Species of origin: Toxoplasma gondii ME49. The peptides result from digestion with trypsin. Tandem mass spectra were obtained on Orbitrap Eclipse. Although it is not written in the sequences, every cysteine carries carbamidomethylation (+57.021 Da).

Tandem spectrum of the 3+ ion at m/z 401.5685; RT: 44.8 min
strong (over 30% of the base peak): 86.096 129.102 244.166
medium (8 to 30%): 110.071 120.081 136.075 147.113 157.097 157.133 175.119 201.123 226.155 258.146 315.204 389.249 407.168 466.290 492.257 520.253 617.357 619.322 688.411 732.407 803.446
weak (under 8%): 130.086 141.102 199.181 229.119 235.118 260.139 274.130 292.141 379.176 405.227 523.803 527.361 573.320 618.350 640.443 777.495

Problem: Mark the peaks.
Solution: 86.096: Imm-L/I; 110.071: Imm-H; 129.102: a2; 130.086: y1-NH3; 147.113: y1; 157.097: b2; 226.155: y2-H2O; 235.118: internal PH; 244.166: y2; 292.141: internal GPH; 315.204: y3; 389.249: y7++; 405.227: internal GPHL; 407.168: internal DGPH; 466.290: y9++; 523.803: y10++; 527.361: y5; 640.443: y6; 777.495: y7

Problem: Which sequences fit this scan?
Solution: {"GVDGPHLVLAPK": 0.99}

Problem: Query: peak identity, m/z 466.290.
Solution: m/z 466.290 corresponds to y9++, i.e. the last 9 residues (GPHLVLAPK), charge 2+.